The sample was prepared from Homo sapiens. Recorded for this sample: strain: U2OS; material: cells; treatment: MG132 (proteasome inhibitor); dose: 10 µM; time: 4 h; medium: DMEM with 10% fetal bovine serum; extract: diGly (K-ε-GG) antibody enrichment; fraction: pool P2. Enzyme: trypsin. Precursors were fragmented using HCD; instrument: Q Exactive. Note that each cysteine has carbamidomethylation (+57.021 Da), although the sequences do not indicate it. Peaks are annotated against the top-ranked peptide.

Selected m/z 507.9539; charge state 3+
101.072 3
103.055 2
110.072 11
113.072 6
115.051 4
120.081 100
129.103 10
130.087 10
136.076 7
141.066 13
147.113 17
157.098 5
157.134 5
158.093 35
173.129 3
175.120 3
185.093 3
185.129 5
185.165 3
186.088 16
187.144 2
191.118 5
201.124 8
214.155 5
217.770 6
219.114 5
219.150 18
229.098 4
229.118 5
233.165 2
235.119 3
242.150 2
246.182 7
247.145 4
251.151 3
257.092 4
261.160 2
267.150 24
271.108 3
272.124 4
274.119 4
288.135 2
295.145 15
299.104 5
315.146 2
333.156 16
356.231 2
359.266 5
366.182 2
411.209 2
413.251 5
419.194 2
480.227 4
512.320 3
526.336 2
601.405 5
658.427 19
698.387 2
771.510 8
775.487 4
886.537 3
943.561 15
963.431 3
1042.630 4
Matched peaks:
- 147.113: y1 +K
- 246.182: y2 +V
- 359.266: y3 +I
- 601.405: y4 +K(+114.04)
- 658.427: y5 +G
- 771.510: y6 +L
- 886.537: y7 +D
- 943.561: y8 +G
- 1042.630: y9 +V
- 186.088: b2 +NA
- 333.156: b3 +F
- 480.227: b4 +F
- 129.103: y1-H2O
- 130.087: y1-NH3
- 315.146: b3-H2O
- 158.093: a2
- 157.098: internal VG
- 191.118: internal AF-CO
- 201.124: internal DL-CO
- 219.114: internal AF
- 219.150: internal FV-CO
- 229.118: internal DL
- 247.145: internal FV
- 267.150: internal FF-CO
- 272.124: internal VGD
- 295.145: internal FF
- 356.231: internal K(+114.04)I
- 366.182: internal AFF
- 413.251: internal LGK(+114.04)
- 419.194: internal FVGD
- 512.320: internal GK(+114.04)IV
- 526.336: internal LGK(+114.04)I
- 120.081: imm F
Top candidate: NAFFVGDLGK(+114.04)IVK
Estimated probability: 99%
PTMs: a diglycine remnant of ubiquitin on K10 | Chemical formula: C71H112N18O19 | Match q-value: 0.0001